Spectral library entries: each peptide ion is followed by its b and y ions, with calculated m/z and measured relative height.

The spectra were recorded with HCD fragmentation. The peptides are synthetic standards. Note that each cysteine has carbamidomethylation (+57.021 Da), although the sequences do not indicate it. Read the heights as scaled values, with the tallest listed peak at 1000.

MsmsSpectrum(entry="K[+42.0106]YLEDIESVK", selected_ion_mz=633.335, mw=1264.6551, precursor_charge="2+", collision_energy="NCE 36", peaks=[(147.113, 260, "y1+"), (246.181, 130, "y2+"), (333.213, 500, "y3+"), (334.176, 560, "b2+"), (447.260, 250, "b3+"), (462.256, 300, "y4+"), (575.340, 340, "y5+"), (690.367, 260, "y6+"), (691.330, 100, "b5+"), (804.414, 20, "b6+"), (819.409, 470, "y7+"), (932.494, 1000, "y8+"), (1095.557, 370, "y9+")])

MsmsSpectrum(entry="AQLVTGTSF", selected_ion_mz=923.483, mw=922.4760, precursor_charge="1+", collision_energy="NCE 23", peaks=[(200.103, 130, "b2+"), (253.118, 30, "y2+"), (313.187, 570, "b3+"), (354.166, 30, "y3+"), (411.187, 30, "y4+"), (412.255, 560, "b4+"), (512.235, 1000, "y5+"), (513.303, 530, "b5+"), (570.325, 300, "b6+"), (611.304, 360, "y6+"), (671.372, 770, "b7+"), (724.388, 270, "y7+"), (758.404, 500, "b8+"), (852.446, 20, "y8+")])

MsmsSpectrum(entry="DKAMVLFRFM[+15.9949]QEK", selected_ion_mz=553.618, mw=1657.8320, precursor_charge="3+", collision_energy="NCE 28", peaks=[(147.113, 100, "y1+"), (244.129, 156, "b2+"), (276.155, 22, "y2+"), (315.166, 89, "b3+"), (446.207, 33, "b4+"), (501.247, 22, "y7++"), (545.275, 44, "b5+"), (557.789, 78, "y8++"), (607.324, 156, "y9++"), (628.320, 11, "b10++"), (672.844, 367, "y10++"), (692.349, 11, "b11++"), (708.362, 1000, "y11++"), (756.871, 33, "b12++")])

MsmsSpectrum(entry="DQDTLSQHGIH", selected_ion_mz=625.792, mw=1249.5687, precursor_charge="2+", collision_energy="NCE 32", peaks=[(156.077, 1000, "y1+"), (244.093, 830, "b2+"), (269.161, 80, "y2+"), (326.182, 430, "y3+"), (339.670, 40, "y6++"), (359.120, 370, "b3+"), (396.212, 60, "y7++"), (446.735, 120, "y8++"), (460.167, 370, "b4+"), (463.241, 520, "y4+"), (504.249, 160, "y9++"), (568.278, 70, "y10++"), (591.300, 110, "y5+"), (678.332, 990, "y6+"), (791.416, 480, "y7+"), (892.464, 350, "y8+"), (925.401, 50, "b8+"), (982.422, 90, "b9+"), (1007.490, 550, "y9+"), (1095.506, 90, "b10+")])

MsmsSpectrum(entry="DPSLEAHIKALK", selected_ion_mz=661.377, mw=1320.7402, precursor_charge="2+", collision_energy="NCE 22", peaks=[(147.113, 60, "y1+"), (260.197, 30, "y2+"), (300.119, 30, "b3+"), (331.234, 30, "y3+"), (413.203, 20, "b4+"), (542.246, 40, "b5+"), (555.338, 100, "y10++"), (588.325, 60, "b11++"), (603.864, 1000, "y11++"), (709.472, 30, "y6+"), (750.342, 30, "b7+"), (780.509, 40, "y7+"), (863.426, 30, "b8+"), (909.552, 70, "y8+"), (991.521, 20, "b9+"), (1175.642, 40, "b11+")])

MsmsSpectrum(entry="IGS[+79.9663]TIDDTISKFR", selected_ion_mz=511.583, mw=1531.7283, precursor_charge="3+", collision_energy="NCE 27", peaks=[(171.113, 410, "b2+"), (175.119, 270, "y1+"), (269.161, 110, "y4++"), (322.187, 180, "y2+"), (325.703, 100, "y5++"), (338.111, 150, "b3+"), (376.227, 370, "y6++"), (433.740, 270, "y7++"), (450.282, 170, "y3+"), (491.254, 450, "y8++"), (537.314, 1000, "y4+"), (547.796, 740, "y9++"), (598.320, 510, "y10++"), (650.398, 270, "y5+"), (681.819, 370, "y11++"), (710.329, 730, "y12++"), (751.446, 220, "y6+"), (782.297, 70, "b7+"), (866.473, 210, "y7+"), (981.500, 480, "y8+"), (1094.584, 60, "y9+")])

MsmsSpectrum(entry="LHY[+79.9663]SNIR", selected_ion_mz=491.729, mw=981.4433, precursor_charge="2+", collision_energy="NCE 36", peaks=[(175.119, 250, "y1+"), (251.150, 300, "b2+"), (288.203, 30, "y2+"), (402.246, 20, "y3+"), (435.187, 1000, "y6++"), (489.278, 240, "y4+"), (494.180, 50, "b3+"), (695.255, 60, "b5+"), (732.308, 670, "y5+"), (869.367, 70, "y6+")])

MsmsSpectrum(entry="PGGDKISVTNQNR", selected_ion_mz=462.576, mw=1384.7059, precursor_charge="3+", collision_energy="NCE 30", peaks=[(155.081, 80, "b2+"), (175.119, 70, "y1+"), (212.103, 40, "b3+"), (284.658, 70, "b6++"), (289.162, 90, "y2+"), (316.659, 40, "y5++"), (327.130, 220, "b4+"), (328.174, 60, "b7++"), (377.708, 30, "b8++"), (417.220, 190, "y3+"), (428.232, 20, "b9++"), (455.225, 240, "b5+"), (485.254, 20, "b10++"), (530.299, 70, "y9++"), (531.263, 440, "y4+"), (568.309, 70, "b6+"), (616.323, 60, "y11++"), (632.311, 1000, "y5+"), (644.834, 420, "y12++"), (655.341, 60, "b7+"), (731.379, 230, "y6+"), (754.409, 40, "b8+"), (818.411, 700, "y7+"), (855.457, 10, "b9+"), (931.496, 170, "y8+")])

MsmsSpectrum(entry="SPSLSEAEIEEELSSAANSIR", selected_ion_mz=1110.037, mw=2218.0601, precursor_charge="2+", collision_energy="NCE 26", peaks=[(175.119, 100, "y1+"), (272.124, 80, "b3+"), (385.208, 120, "b4+"), (560.315, 120, "y5+"), (601.283, 120, "b6+"), (631.352, 100, "y6+"), (672.320, 100, "b7+"), (718.384, 330, "y7+"), (801.362, 340, "b8+"), (805.416, 500, "y8+"), (914.447, 130, "b9+"), (918.500, 320, "y9+"), (1043.489, 110, "b10+"), (1047.543, 280, "y10+"), (1172.532, 80, "b11+"), (1176.585, 380, "y11+"), (1301.574, 90, "b12+"), (1305.628, 1000, "y12+"), (1414.658, 100, "b13+"), (1418.712, 450, "y13+"), (1547.755, 390, "y14+"), (1618.792, 380, "y15+"), (1834.866, 130, "y17+")])

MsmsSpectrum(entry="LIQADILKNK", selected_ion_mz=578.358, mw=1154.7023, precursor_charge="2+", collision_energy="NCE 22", peaks=[(147.113, 60, "y1+"), (227.175, 420, "b2+"), (261.156, 150, "y2+"), (355.234, 260, "b3+"), (389.251, 110, "y3+"), (426.271, 60, "b4+"), (465.274, 1000, "y8++"), (502.335, 90, "y4+"), (521.816, 260, "y9++"), (541.298, 120, "b5+"), (615.419, 170, "y5+"), (654.382, 90, "b6+"), (730.446, 180, "y6+"), (767.466, 70, "b7+"), (801.483, 420, "y7+"), (895.561, 30, "b8+"), (929.541, 680, "y8+"), (1009.604, 60, "b9+"), (1042.625, 10, "y9+")])

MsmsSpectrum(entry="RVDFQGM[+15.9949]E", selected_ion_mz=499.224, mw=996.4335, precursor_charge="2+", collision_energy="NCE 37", peaks=[(148.060, 200, "y1+"), (256.177, 50, "b2+"), (295.096, 80, "y2+"), (323.669, 90, "b5++"), (352.117, 20, "y3+"), (352.180, 50, "b6++"), (371.204, 580, "b3+"), (518.272, 440, "b4+"), (646.331, 340, "b5+"), (703.352, 1000, "b6+"), (850.388, 50, "b7+")])

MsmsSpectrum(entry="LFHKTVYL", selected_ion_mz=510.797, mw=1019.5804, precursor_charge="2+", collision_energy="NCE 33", peaks=[(132.102, 680, "y1+"), (261.160, 250, "b2+"), (295.165, 1000, "y2+"), (363.719, 110, "b6++"), (380.721, 900, "y6++"), (398.219, 610, "b3+"), (445.250, 220, "b7++"), (454.255, 520, "y7++"), (526.314, 270, "b4+"), (623.376, 460, "y5+"), (627.361, 380, "b5+"), (726.430, 360, "b6+"), (760.435, 780, "y6+"), (889.493, 180, "b7+"), (907.504, 140, "y7+")])

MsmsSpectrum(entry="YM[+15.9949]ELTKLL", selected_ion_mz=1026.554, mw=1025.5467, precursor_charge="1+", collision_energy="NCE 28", peaks=[(311.106, 400, "b2+"), (373.281, 340, "y3+"), (440.149, 670, "b3+"), (474.329, 290, "y4+"), (553.233, 500, "b4+"), (587.413, 90, "y5+"), (654.280, 310, "b5+"), (716.455, 140, "y6+"), (782.375, 330, "b6+"), (895.459, 1000, "b7+")])